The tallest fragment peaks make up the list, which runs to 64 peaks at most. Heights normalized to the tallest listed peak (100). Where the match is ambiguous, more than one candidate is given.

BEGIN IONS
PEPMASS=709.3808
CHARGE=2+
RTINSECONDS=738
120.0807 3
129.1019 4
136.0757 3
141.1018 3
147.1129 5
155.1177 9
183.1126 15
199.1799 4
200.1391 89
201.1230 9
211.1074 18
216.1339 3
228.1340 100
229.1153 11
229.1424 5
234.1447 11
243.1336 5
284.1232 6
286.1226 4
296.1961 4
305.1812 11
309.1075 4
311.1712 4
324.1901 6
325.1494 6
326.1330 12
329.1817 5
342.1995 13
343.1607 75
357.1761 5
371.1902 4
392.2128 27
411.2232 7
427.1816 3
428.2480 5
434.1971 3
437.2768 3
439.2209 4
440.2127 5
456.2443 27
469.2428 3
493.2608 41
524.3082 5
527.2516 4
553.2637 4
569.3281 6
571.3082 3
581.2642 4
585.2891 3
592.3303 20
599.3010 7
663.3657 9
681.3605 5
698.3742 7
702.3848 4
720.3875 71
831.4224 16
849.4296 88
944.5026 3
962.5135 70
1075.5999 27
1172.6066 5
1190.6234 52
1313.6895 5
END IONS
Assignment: NLDLLEGAVTSASK (confidence 99%)
Modifications: none | Molecular formula: C60H104N16O23 | Calculated monoisotopic mass: 1416.7460 Da | Precursor error: +0.7 ppm | Bond coverage: 12 of 13 | Observed mass: 1416.747 Da
Peak identities:
ion	m/z
b2	228.1340
a2	200.1391
y9	849.4296
b3	343.1607
y8	720.3875
y10	962.5135
y12	1190.6234
y5	493.2608
y11	1075.5999
b4	456.2443
y4	392.2128
y6	592.3303
b2-NH3	211.1074
y9-H2O	831.4224
internal VT-H2O	183.1126
internal LDL	342.1995
b3-NH3	326.1330
y3	305.1812
y2	234.1447
internal VT	201.1230
y7	663.3657
b6	698.3742
b3-H2O	325.1494
b5	569.3281
internal LE	243.1336
internal EGAV	357.1761
a4	428.2480
y1	147.1129
internal GAVT	329.1817
y12-H2O	1172.6066
y1-H2O	129.1019
b4-NH3	439.2209
internal LEGA	371.1902
y2-H2O	216.1339
y10-H2O	944.5026

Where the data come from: Experimental condition: material: cells. Enzyme: trypsin. Mass spectrometer: Orbitrap Fusion Lumos.